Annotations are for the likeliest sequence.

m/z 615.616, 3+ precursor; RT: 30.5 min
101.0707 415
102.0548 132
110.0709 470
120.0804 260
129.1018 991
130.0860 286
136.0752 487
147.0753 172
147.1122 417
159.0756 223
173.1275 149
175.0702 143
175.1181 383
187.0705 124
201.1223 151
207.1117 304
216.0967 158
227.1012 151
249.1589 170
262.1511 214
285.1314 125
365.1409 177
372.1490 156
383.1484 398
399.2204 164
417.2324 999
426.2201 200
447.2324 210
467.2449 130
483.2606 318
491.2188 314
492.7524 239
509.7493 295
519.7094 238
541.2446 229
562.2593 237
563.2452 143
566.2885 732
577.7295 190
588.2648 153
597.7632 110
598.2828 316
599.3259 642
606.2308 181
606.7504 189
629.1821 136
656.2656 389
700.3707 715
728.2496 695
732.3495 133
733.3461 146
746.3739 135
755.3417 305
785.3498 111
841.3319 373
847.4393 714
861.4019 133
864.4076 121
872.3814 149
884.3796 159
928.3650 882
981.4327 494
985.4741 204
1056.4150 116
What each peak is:
102.05 → immonium E
110.07 → immonium H
136.08 → immonium Y
175.12 → y1
249.16 → a2
426.22 → y3
491.22 → y8++
541.24 → y4
656.27 → y5
755.34 → y6
864.41 → b8
884.38 → y7
981.43 → y8
Hits:
* LYKEDGSAPEVDDHNR, 90%
Formula: C77H117N23O30 | Theoretical neutral mass: 1843.8337 Da | Matched intensity: 20% | Backbone bonds with an ion: 7 of 15 | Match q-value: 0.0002 | Protein match: Enoyl-[acyl-carrier-protein] reductase [NADH] 1 (fabV, Q9KRA3)

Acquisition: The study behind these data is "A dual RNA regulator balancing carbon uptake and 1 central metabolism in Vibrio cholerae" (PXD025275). The sample was taken from Vibrio cholerae O1 biovar El Tor str. N16961. The sample: material: cell lysate immunoprecipitate; genotype: wild type with SPA-tagged vcdP over-expression plasmid; treatment: anti-FLAG pull-down; medium: LB; time: mid-log phase. Digestion was done with trypsin. Acquisition details: instrument Q Exactive Plus, fragmentation HCD.